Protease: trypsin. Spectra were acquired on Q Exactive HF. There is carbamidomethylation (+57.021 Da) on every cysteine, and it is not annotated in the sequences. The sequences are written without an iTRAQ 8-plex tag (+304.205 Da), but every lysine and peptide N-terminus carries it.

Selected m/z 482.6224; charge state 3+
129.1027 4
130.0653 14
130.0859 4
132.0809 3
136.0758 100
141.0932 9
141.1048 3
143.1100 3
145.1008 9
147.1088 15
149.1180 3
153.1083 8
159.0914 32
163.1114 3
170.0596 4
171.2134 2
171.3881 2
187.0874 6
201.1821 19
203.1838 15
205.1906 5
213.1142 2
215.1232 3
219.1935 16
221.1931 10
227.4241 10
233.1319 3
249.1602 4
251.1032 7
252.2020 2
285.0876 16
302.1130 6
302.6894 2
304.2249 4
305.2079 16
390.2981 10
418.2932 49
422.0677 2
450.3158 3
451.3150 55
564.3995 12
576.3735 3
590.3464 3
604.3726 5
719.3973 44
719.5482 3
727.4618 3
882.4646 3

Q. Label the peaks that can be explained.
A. 451.3150 y(1); 564.3995 y(2); 727.4618 y(3); 418.2932 b(1); 604.3726 b(3); 719.3973 b(4); 882.4646 b(5); 390.2981 a(1); 576.3735 a(3); 136.0758 immonium Y

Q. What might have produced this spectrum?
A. LDADYIK - very likely, 90%

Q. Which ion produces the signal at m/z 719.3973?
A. The ion b(4) gives the peak at m/z 719.3973; it corresponds to the first 4 residues (LDAD), charge 1+.

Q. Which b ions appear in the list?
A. b1, b3, b4 and b5.